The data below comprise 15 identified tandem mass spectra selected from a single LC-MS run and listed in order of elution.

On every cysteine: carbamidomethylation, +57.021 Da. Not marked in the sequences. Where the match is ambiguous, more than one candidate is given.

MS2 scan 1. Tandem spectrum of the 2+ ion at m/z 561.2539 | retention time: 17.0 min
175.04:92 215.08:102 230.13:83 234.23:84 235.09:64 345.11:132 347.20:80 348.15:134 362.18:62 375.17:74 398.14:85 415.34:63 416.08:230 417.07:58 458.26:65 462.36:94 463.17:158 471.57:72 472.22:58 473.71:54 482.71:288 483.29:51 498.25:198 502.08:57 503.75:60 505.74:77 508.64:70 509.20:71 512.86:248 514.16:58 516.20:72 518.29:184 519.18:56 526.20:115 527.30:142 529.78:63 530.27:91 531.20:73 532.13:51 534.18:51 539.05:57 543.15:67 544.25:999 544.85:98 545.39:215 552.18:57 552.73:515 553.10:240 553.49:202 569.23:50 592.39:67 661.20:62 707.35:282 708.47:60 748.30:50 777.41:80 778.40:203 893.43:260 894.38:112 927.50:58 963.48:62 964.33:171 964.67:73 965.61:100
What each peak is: {"y1": 175.04, "b3": 230.13, "b4": 345.11, "y3": 375.17, "b5-H2O": 398.14, "b5": 416.08, "b5 isotope": 417.07, "y4": 462.36, "p-H2O++": 552.18, "y7": 777.41, "y9": 963.48}
Proposed peptide: SAADADESTVR
Confidence: 99%
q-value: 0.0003
Residues the ladder does not order: S1-A2, D6-E7, T9-V10

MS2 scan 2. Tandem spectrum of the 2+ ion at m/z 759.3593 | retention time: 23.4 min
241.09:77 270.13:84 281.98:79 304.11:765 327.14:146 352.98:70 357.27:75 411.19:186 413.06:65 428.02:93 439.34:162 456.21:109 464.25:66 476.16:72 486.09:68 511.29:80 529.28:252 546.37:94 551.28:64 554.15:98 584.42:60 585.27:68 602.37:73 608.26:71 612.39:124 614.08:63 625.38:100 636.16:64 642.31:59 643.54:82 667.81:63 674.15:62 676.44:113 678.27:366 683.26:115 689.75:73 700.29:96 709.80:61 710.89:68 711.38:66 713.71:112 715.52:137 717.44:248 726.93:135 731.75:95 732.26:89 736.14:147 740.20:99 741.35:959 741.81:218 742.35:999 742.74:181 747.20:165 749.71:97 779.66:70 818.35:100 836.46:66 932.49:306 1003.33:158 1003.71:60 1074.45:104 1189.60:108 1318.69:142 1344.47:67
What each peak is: {"y4": 476.16, "y6": 676.44, "b7-NH3": 683.26, "b7": 700.29, "y7": 747.20, "y8": 818.35, "y9": 932.49, "y10": 1003.33, "y11": 1074.45, "y12": 1189.60, "y13": 1318.69}
Proposed peptide: AKEDAANAAAEETAR
Confidence: 99%
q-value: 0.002
Residues the ladder does not order: A1-K2, A10-E11, E12-R15

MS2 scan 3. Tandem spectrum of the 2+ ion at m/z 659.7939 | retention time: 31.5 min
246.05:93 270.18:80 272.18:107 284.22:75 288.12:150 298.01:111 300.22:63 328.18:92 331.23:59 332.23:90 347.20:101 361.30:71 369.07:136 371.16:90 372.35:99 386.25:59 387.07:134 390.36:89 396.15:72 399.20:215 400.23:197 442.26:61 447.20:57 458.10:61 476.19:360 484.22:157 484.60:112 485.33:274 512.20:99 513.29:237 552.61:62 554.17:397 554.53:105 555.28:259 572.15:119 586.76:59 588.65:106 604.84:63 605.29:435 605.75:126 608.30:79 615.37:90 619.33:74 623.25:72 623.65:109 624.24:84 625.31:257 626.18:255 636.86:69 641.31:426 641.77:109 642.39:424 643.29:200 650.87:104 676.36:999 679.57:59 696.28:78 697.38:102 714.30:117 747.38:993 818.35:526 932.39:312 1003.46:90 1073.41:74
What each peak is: {"y2": 246.05, "a3": 288.12, "b3-H2O": 298.01, "y3": 347.20, "b4-H2O": 369.07, "b4": 387.07, "y4": 476.19, "b5-NH3": 484.22, "b6-H2O": 554.17, "b6": 572.15, "y5": 605.29, "b7-H2O": 625.31, "p-H2O++": 650.87, "y6": 676.36, "b8-H2O": 696.28, "b8-NH3": 697.38, "b8": 714.30, "y7": 747.38, "y8": 818.35, "y9": 932.39, "y10": 1003.46, "b11": 1073.41}
Proposed peptide: EDAANAAAEETAR
Confidence: 99%
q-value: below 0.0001
Residues the ladder does not order: E1-A3, A12-R13

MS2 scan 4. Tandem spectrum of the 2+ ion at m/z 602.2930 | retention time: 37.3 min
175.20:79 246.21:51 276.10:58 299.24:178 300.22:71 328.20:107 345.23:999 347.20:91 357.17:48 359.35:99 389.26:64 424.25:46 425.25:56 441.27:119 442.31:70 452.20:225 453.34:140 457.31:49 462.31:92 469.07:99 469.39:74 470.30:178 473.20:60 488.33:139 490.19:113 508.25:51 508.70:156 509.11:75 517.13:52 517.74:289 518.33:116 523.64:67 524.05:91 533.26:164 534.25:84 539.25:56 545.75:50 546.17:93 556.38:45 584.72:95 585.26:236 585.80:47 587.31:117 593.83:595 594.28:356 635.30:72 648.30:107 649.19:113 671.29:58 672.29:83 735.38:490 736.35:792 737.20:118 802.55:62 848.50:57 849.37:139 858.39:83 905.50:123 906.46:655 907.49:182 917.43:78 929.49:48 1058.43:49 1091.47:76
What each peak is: {"y2": 276.10, "b3": 299.24, "a4": 328.20, "y3": 347.20, "a5": 441.27, "b5-NH3": 452.20, "y4": 462.31, "b5": 469.39, "y5": 533.26, "b6-NH3": 539.25, "y11++": 546.17, "b6": 556.38, "p-NH3++": 594.28, "y6": 648.30, "b7": 671.29, "y7": 735.38, "y8": 848.50, "y9": 905.50}
Proposed peptide: LGQGLSDADAEK
Confidence: 99%
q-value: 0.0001
Residues the ladder does not order: G2-Q3, E11-K12

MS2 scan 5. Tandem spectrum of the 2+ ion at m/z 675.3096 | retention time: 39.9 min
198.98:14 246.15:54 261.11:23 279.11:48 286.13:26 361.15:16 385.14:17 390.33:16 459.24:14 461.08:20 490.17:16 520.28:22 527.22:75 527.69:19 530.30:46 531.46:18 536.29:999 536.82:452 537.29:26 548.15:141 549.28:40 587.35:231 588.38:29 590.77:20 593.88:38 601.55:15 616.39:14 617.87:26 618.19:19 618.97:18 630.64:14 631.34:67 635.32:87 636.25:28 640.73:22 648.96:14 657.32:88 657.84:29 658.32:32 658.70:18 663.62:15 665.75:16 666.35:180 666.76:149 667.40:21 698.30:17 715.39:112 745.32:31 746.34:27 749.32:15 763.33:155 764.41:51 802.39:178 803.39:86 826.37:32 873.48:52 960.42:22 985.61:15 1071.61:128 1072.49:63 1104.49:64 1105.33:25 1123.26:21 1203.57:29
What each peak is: {"y2": 246.15, "b2-H2O": 261.11, "b2": 279.11, "b4-H2O": 459.24, "a5": 520.28, "b5-H2O": 530.30, "b5-H2O isotope": 531.46, "y10++": 536.29, "b5": 548.15, "b5 isotope": 549.28, "y5": 587.35, "y5 isotope": 588.38, "y11++": 593.88, "b6": 635.32, "b6 isotope": 636.25, "p-H2O++": 666.35, "y6": 715.39, "b7-H2O": 745.32, "b7": 763.33, "b7 isotope": 764.41, "y7": 802.39, "y7 isotope": 803.39, "y8": 873.48, "y10": 1071.61, "y10 isotope": 1072.49, "b10": 1104.49, "b10 isotope": 1105.33, "b11": 1203.57}
Proposed peptide: YDPTASQPEDVK
Confidence: 99%
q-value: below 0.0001
Residues the ladder does not order: P3-T4, P8-D10

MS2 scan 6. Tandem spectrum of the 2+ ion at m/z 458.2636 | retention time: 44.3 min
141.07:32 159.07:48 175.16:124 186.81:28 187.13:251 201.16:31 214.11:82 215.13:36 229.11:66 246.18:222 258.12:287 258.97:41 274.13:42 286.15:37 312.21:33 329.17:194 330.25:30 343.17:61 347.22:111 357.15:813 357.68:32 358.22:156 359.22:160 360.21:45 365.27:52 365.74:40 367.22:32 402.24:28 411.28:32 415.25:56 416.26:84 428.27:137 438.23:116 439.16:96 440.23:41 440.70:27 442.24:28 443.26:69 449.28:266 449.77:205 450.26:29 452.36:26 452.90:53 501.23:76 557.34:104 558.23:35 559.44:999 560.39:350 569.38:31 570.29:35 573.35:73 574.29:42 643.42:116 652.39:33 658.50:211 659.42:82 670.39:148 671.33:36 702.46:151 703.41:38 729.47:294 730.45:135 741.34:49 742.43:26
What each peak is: {"a2": 159.07, "y1": 175.16, "b2": 187.13, "y2-NH3": 229.11, "y2": 246.18, "b3": 258.12, "a4": 329.17, "b4": 357.15, "y3": 359.22, "y3 isotope": 360.21, "y7++": 365.27, "a5": 428.27, "b5-H2O": 438.23, "y4-H2O": 442.24, "y4-NH3": 443.26, "p-H2O++": 449.28, "b6": 557.34, "b6 isotope": 558.23, "y5": 559.44, "y5 isotope": 560.39, "b7-H2O": 652.39, "y6": 658.50, "y6 isotope": 659.42, "b7": 670.39, "b7 isotope": 671.33, "y7": 729.47, "y7 isotope": 730.45}
Proposed peptide: GEAVVTLAR
Confidence: 99%
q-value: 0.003
Residues the ladder does not order: G1-E2, V5-T6

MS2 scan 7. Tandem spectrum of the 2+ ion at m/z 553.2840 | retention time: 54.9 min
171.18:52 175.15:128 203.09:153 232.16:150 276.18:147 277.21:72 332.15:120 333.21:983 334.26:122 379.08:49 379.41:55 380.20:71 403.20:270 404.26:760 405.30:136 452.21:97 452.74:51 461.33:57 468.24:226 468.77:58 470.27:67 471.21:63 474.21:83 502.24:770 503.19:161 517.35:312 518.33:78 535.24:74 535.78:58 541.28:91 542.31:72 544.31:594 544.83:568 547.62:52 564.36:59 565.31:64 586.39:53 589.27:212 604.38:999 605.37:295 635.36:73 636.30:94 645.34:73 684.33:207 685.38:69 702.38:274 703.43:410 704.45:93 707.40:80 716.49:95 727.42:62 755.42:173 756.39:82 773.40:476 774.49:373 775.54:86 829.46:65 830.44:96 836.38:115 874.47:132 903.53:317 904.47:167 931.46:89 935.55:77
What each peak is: {"y1 or a2": 175.15, "b2": 203.09, "y2": 276.18, "b3": 332.15, "y3": 333.21, "b4": 403.20, "y4": 404.26, "y4 isotope": 405.30, "y9++": 452.21, "b5": 502.24, "b5 isotope": 503.19, "y5": 517.35, "y5 isotope": 518.33, "p-H2O++": 544.31, "y6-H2O": 586.39, "b6": 589.27, "y6": 604.38, "y6 isotope": 605.37, "b7-H2O": 684.33, "b7": 702.38, "y7": 703.43, "y7 isotope": 704.45, "b8-H2O": 755.42, "b8-H2O isotope": 756.39, "b8": 773.40, "y8": 774.49, "y8 isotope": 775.54, "b9": 830.44, "y9": 903.53, "y9 isotope": 904.47, "b10": 931.46}
Proposed peptide: AMEAVSLAGTR
Confidence: 99%
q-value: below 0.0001
Residues the ladder does not order: A1-M2

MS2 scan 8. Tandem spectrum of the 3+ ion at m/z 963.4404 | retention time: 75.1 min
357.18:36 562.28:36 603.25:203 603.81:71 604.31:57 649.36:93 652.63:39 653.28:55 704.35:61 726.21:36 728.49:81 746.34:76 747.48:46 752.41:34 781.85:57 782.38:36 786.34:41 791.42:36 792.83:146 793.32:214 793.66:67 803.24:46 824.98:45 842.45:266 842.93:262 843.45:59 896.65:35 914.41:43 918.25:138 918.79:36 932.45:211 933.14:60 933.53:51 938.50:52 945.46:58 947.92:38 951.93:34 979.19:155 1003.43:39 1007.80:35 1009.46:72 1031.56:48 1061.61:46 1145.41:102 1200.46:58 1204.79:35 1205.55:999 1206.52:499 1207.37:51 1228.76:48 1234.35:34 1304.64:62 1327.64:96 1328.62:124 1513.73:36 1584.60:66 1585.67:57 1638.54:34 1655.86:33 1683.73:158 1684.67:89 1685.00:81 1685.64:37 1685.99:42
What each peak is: {"y5": 562.28, "y12++": 603.25, "y6": 649.36, "b8-H2O": 728.49, "b8": 746.34, "b8 isotope": 747.48, "y8": 791.42, "b17++": 793.32, "b9": 803.24, "b18++": 842.45, "b10-H2O": 914.41, "b10": 932.45, "y20++": 979.19, "y10-H2O": 1003.43, "y12": 1205.55, "y12 isotope": 1206.52, "y13": 1304.64, "b14": 1327.64, "b16": 1513.73, "b17": 1584.60, "b17 isotope": 1585.67, "b18": 1683.73, "b18 isotope": 1684.67}
Proposed peptide: TAWTGASAGEPQAVGEAVPSDDAASSAQEK
Confidence: 90%
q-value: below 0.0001
Residues the ladder does not order: T1-A8, P11-V14, G15-E16, P19-D22, S26-K30

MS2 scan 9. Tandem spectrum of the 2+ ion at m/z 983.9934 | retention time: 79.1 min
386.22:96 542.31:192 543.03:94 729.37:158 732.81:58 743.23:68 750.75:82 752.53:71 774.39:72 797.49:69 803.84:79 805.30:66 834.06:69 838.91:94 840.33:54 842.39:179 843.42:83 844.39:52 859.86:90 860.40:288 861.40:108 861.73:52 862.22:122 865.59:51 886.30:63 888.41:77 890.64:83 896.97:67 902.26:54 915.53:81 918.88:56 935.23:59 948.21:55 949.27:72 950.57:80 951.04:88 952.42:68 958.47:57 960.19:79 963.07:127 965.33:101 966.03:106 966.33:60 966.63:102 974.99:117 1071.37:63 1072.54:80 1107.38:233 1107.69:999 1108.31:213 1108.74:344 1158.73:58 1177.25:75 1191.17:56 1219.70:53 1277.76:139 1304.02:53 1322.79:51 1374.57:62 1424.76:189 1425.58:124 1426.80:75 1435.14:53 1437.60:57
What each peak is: {"y5": 542.31, "b5": 543.03, "b7-H2O": 729.37, "y7": 752.53, "b8-H2O": 842.39, "b8": 860.40, "b8 isotope": 861.40, "p-H2O++": 974.99, "b10": 1071.37, "y11": 1107.69, "y13": 1277.76, "y14": 1424.76}
Proposed peptide: EANDIM(+15.99)GLPNSGPLPAQVK
Confidence: 90%
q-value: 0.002
Residues the ladder does not order: E1-I5, G7-L8, P9-N10, S11-G12, P13-L14, P15-K19

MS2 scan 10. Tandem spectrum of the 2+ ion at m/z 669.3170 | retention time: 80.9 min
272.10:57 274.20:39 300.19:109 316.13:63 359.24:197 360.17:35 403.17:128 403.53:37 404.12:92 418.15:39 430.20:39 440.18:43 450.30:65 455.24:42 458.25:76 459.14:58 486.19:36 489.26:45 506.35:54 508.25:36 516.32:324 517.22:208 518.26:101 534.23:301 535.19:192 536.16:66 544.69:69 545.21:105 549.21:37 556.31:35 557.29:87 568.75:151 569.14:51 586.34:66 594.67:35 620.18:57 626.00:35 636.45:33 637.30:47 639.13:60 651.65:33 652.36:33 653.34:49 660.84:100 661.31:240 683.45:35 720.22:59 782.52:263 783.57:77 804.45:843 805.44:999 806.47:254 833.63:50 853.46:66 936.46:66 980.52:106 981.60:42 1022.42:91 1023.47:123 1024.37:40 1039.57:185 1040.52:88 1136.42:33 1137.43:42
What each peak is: {"b3": 316.13, "b4": 403.17, "y3": 450.30, "a5": 506.35, "b5-H2O": 516.32, "b5": 534.23, "y10++": 568.75, "y5": 636.45, "p-NH3++": 661.31, "y7": 804.45, "y9": 1022.42}
Proposed peptide: AMISMPAGEFQR
Confidence: 99%
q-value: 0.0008
Residues the ladder does not order: A1-M2, P6-A7, G8-E9, F10-R12

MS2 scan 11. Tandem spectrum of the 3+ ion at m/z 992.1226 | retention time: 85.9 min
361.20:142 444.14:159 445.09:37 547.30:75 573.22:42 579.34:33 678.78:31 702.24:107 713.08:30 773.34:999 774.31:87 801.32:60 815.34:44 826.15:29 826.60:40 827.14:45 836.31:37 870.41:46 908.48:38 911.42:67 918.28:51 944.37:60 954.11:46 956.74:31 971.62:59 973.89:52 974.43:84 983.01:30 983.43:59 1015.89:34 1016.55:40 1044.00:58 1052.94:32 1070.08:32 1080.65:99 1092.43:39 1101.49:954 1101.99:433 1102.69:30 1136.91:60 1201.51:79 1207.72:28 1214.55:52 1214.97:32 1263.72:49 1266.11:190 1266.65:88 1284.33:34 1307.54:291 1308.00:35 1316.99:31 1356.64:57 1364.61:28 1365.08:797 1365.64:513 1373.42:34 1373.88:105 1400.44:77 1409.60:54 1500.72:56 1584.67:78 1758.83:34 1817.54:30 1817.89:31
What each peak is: {"y3": 361.20, "b4": 444.14, "b4 isotope": 445.09, "y5": 547.30, "b5": 573.22, "y10++": 579.34, "b6": 702.24, "y7": 773.34, "y7 isotope": 774.31, "b7": 815.34, "y8-H2O": 870.41, "b8": 944.37, "y19++": 1015.89, "b19++": 1044.00, "y20++": 1080.65, "b20++": 1101.49, "y22++": 1201.51, "b22++": 1214.55, "y23++": 1266.11, "b24++": 1307.54, "b25++": 1365.08, "b17": 1817.89}
Proposed peptide: ARTDEEIEAATSVPMSELRDPEADDAR
Confidence: 99%
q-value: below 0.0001
Residues the ladder does not order: A1-D4, A9-E17, L18-R19, P21-E22, A23-D24, A26-R27

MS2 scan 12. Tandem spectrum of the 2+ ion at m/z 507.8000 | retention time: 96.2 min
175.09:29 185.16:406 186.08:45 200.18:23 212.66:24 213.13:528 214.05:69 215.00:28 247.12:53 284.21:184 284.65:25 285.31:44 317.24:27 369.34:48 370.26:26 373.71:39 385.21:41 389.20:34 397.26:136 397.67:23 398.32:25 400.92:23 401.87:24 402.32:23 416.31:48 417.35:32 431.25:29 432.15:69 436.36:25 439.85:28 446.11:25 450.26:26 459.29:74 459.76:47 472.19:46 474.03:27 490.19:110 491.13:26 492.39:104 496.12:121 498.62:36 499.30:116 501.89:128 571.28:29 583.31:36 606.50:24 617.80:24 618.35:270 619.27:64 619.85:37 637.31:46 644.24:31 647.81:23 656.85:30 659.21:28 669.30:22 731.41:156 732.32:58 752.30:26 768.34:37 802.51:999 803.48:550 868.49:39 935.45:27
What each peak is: {"a2": 185.16, "b2": 213.13, "b3": 284.21, "y3": 317.24, "b4": 397.26, "y4": 432.15, "b5": 583.31, "y5": 618.35, "y5 isotope": 619.27, "y6": 731.41, "y6 isotope": 732.32, "y7": 802.51, "y7 isotope": 803.48, "b8": 868.49}
Proposed peptide: LVALWDGLK
Confidence: 99%
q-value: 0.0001
Residues the ladder does not order: L1-V2, G7-L8

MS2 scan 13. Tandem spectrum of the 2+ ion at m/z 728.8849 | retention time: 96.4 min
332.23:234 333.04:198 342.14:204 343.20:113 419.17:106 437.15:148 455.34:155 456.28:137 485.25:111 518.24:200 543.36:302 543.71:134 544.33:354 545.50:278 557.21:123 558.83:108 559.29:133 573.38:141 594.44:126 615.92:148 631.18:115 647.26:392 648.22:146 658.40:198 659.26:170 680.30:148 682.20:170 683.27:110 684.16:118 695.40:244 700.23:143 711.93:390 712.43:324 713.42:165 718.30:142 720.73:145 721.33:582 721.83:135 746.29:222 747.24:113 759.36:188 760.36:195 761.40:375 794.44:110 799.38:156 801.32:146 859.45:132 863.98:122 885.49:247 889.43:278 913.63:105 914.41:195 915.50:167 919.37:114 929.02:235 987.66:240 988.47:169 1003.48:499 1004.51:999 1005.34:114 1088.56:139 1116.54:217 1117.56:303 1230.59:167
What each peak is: {"b3": 342.14, "b4-H2O": 437.15, "b4": 455.34, "y4": 543.36, "y5": 658.40, "b6-H2O": 680.30, "y6": 759.36, "b7": 799.38, "b8": 914.41}
Proposed peptide: EVLLNETDPLWK
Confidence: 90%
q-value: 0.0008
Residues the ladder does not order: E1-L3, N5-E6, P9-K12

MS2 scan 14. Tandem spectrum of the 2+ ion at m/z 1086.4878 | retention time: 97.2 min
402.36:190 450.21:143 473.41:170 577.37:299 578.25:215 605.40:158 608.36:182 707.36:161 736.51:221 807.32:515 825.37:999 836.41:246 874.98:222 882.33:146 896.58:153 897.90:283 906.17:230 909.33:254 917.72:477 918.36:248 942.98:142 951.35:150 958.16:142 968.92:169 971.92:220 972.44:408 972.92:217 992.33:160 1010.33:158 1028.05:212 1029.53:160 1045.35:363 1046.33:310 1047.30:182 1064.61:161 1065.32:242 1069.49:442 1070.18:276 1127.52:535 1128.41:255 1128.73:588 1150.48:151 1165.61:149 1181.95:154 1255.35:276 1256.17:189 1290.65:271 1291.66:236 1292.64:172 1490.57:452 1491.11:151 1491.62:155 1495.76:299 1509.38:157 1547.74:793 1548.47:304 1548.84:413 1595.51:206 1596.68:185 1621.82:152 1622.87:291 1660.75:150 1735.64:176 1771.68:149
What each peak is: {"y5": 577.37, "a6": 707.36, "b7": 882.33, "y9": 917.72, "b8": 1045.35, "y11": 1127.52, "y11 isotope": 1128.41, "b10": 1255.35, "b10 isotope": 1256.17, "y12": 1290.65, "y12 isotope": 1291.66, "b14": 1595.51, "b14 isotope": 1596.68, "y15": 1621.82}
Proposed peptide: TCECPSFYPLPAATPGFEK
Confidence: 90%
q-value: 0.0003
Residues the ladder does not order: T1-C4, P5-F7, P9-L10, P11-T14, P15-K19

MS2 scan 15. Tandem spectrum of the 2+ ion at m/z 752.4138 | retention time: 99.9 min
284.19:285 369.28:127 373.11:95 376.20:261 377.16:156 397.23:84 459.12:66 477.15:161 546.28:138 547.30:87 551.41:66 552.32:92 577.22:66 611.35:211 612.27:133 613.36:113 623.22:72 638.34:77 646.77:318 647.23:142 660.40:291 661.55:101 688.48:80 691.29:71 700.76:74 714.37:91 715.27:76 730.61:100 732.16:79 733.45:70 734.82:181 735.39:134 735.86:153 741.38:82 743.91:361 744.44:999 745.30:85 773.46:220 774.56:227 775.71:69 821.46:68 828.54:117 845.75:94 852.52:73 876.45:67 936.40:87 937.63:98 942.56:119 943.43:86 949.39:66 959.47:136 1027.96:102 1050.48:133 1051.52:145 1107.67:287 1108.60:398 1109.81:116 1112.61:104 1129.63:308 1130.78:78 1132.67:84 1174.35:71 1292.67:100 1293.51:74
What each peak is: {"b3": 284.19, "a4": 369.28, "y3": 376.20, "b4": 397.23, "y5": 546.28, "b6-NH3": 551.41, "y12++": 646.77, "y6": 660.40, "y6 isotope": 661.55, "b7-NH3": 714.37, "p-H2O++": 743.91, "y7": 773.46, "y8": 936.40, "y9": 1050.48, "y10": 1107.67}
Proposed peptide: VLAIGNYLNGLSNR
Confidence: 99%
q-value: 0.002
Residues the ladder does not order: V1-L2, G10-L11, S12-R14

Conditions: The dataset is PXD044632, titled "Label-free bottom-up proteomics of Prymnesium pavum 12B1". The sample derives from Prymnesium parvum. Bottom-up label-free proteomics of the haptophyte alga Prymnesium parvum strain 12B1, aimed at finding tryptic peptides that confirm expression of the putative giant PKZILLA polyketide synthase proteins. One cell pellet was digested and injected three times as technical replicates. Recorded for this sample: strain: 12B1; material: lyophilized cell pellet; extract: tryptic peptides (urea/SDS lysate). The protein sample was treated with trypsin for digestion. Precursors were fragmented using CID; instrument: Orbitrap Fusion. Fragment masses are of low resolution, good to about 0.5 m/z.